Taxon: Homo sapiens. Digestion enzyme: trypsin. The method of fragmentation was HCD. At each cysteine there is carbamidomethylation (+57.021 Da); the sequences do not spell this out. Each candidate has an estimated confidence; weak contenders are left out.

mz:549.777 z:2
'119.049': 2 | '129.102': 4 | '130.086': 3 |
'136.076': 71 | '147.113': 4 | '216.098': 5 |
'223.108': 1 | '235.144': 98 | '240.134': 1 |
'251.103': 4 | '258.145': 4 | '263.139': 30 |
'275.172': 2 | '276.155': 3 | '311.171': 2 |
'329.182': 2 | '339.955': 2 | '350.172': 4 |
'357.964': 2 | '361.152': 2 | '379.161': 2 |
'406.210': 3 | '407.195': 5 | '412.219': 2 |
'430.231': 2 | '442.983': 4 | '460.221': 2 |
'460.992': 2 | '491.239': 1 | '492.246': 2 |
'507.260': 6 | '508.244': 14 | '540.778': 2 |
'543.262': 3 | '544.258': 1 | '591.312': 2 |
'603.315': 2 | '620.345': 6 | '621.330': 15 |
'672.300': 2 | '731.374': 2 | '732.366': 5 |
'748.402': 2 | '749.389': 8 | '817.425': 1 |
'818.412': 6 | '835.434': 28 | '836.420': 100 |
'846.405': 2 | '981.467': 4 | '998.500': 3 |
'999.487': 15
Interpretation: VYSQLTMQ(+0.98)K (prob. 0.99)
Mods: deamidation on Q8
Elemental formula: C48H79N11O16S
Source protein: Epidermal growth factor receptor kinase substrate 8-like protein 2 (EPS8L2, Q9H6S3)
Stretches of unproven order: none
Assignments: y1-H2O (129.10), y1-NH3 (130.09), Y immonium (136.08), y1 (147.11), int SQ (216.10), int YS-CO (223.11), a2 (235.14), int YS (251.10), y2-H2O (258.15), b2 (263.14), y2 (276.16), y5^2 (311.17), int SQL (329.18), b3 (350.17), int YSQ-H2O (361.15), int YSQ (379.16), y3 (407.20), int SQLT (430.23), b4-H2O (460.22), y8-H2O^2 (491.24), int YSQL (492.25), y4 (508.24), parent-H2O^2 (540.78), b5 (591.31), y5-H2O (603.32), y5 (621.33), y6-H2O (731.37), y6-NH3 (732.37), y6 (749.39), y7-H2O (818.41), y7 (836.42), y8-H2O (981.47), y8 (999.49)